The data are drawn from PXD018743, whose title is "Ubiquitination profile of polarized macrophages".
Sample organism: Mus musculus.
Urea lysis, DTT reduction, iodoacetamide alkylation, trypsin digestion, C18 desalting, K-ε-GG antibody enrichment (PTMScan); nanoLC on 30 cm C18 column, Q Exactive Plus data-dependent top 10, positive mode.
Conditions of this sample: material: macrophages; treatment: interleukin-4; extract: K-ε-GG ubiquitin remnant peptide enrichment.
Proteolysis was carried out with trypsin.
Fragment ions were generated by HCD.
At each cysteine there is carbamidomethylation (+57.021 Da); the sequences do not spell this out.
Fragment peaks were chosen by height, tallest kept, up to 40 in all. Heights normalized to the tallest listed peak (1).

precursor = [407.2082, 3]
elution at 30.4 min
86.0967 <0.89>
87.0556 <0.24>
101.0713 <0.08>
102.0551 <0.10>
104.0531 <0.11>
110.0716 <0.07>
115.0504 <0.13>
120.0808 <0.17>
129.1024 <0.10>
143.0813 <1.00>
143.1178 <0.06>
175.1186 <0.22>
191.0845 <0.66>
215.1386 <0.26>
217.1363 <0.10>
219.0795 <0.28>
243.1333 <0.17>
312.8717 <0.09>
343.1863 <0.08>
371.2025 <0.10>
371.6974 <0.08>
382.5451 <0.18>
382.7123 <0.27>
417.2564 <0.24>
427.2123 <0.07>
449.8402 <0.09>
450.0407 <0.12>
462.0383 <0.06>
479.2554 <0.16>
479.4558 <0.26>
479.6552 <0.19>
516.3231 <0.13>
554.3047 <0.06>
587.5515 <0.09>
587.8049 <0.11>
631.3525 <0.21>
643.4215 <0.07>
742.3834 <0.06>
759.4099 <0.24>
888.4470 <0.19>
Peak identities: y1+ +R at 175.12; y2+ +K(gg) at 417.26; y3+ +V at 516.32; y4+ +D at 631.35; y5+ +Q at 759.41; y6+ +E at 888.45; b2+ +SM at 219.08; y5-NH3+ at 742.38; y5-H2O++ at 371.20; y5-NH3++ at 371.70; a2+ at 191.08; internal IE-CO at 215.14; internal IE at 243.13; L/I immonium at 86.10; Q immonium at 101.07; E immonium at 102.06; M immonium at 104.05
Top hit: SMIEQDVK(gg)R, secure, 99%
PTMs: a diglycine remnant of ubiquitin on K8
Cleavages seen: 7 of 8
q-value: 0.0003
Observed mass: 1218.603 Da
Residues the ladder does not order: S1-M2